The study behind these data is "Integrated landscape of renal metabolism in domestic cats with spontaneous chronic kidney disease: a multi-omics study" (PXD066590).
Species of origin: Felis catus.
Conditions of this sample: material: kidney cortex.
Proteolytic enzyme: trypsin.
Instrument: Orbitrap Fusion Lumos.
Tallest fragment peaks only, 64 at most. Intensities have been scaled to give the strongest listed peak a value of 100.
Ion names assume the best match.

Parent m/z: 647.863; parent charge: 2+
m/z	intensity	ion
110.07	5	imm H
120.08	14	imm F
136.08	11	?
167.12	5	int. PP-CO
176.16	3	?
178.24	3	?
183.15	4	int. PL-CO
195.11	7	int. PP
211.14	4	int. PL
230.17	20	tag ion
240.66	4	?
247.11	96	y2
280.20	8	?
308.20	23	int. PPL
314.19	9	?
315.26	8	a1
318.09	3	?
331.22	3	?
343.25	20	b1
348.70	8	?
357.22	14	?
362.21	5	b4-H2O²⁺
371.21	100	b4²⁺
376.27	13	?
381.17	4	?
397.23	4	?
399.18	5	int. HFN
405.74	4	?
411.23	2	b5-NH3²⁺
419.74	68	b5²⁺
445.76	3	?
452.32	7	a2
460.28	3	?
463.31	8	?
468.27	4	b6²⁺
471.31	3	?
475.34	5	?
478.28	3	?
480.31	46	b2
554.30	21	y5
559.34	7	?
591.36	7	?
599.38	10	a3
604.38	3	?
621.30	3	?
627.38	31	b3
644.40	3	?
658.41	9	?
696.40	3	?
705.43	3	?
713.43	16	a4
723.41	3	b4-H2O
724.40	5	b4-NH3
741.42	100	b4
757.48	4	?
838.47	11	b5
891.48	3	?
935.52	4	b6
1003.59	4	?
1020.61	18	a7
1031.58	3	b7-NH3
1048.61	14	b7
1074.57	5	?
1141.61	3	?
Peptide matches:
1. [+229.1629]-IHFNPPLPM [very strong]
Modifications: a TMT 6/10/11-plex tag on the N-terminus
Molecular formula: C59[13C]4H96N13[15N]O13S
Theoretical neutral mass: 1293.7107 Da
Explained intensity: 80%
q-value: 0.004
Organism: Felis catus
Peptide ends: one end was not made by the enzyme
Order not fixed by the main ion series: P8-M9